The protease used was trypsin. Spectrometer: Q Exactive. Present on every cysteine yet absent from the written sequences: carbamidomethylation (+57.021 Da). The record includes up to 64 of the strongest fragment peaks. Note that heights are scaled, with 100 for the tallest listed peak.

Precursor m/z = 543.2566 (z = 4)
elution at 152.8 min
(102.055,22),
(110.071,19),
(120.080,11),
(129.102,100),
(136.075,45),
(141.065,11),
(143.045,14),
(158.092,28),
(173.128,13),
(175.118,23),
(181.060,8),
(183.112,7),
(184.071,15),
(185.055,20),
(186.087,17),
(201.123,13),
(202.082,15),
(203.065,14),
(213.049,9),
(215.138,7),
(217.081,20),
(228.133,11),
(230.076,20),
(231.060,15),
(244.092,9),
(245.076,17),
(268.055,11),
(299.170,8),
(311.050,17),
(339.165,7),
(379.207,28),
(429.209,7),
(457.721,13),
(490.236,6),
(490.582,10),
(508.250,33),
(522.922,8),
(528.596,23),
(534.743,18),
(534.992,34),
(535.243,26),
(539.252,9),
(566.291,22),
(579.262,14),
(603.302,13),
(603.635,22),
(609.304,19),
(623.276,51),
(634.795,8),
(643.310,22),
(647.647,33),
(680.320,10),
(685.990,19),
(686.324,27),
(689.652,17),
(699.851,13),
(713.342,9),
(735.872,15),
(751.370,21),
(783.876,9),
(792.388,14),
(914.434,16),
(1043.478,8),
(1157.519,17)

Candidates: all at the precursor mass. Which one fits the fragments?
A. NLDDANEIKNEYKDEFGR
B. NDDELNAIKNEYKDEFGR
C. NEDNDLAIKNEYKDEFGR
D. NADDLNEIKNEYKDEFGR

Choose B, NDDELNAIKNEYKDEFGR.

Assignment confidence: 0.99
What each peak is: 623.276 = y5; 136.075 = immonium Y; 508.250 = y4; 647.647 = y16+++; 158.092 = y1-NH3; 379.207 = y3; 686.324 = y17+++ M+1; 528.596 = y13+++; 175.118 = y1; 102.055 = immonium E; 566.291 = y14+++; 643.310 = y10++; 751.370 = y6; 217.081 = DE-CO internal; 230.076 = b2; 685.990 = y17+++; 609.304 = y15+++; 245.076 = DE internal; 1157.519 = y9; 186.087 = NA internal; 914.434 = y7; 202.082 = a2; 231.060 = DD internal; 203.065 = DD-CO internal; 792.388 = y13++; 579.262 = y9++; 457.721 = y7++; 699.851 = y11++; 120.080 = immonium F; 228.133 = LN internal; 490.582 = y12+++; 783.876 = y13-NH3++; 213.049 = b2-NH3; 244.092 = NE internal; 634.795 = y10-NH3++; 299.170 = LNA internal; 1043.478 = y8; 429.209 = y10+++; 490.236 = y4-H2O